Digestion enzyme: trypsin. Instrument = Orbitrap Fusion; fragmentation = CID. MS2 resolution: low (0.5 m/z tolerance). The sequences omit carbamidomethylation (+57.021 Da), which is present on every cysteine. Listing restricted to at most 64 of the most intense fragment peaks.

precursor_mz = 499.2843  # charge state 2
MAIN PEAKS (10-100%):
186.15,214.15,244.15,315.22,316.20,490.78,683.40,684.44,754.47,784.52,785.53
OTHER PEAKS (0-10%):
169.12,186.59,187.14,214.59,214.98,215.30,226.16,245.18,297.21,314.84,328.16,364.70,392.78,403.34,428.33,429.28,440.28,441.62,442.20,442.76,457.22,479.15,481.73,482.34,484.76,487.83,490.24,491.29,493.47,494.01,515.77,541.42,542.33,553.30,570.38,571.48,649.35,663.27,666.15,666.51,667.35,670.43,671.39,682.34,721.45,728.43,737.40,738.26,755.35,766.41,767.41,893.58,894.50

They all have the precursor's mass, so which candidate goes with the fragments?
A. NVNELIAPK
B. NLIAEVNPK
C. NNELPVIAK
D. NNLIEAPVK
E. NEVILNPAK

A = NVNELIAPK. Ion matches (b and y): 15 for A, 5 for B, 3 for C, 1 for D and 9 for E.

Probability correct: 0.99
Peak annotations: 784.52 is y7+ | 315.22 is y3+ | 785.53 is y7+ iso1 | 214.15 is b2+ | 186.15 is a2+ | 683.40 is b6+ | 244.15 is y2+ | 754.47 is b7+ | 684.44 is b6+ iso1 | 490.24 is p-H2O++ | 428.33 is y4+ | 541.42 is y5+ | 670.43 is y6+ | 755.35 is b7+ iso1 | 457.22 is b4+ | 570.38 is b5+ | 737.40 is b7-NH3+ | 226.16 is y2-H2O+ | 671.39 is y6+ iso1 | 738.26 is b7-NH3+ iso1 | 571.48 is b5+ iso1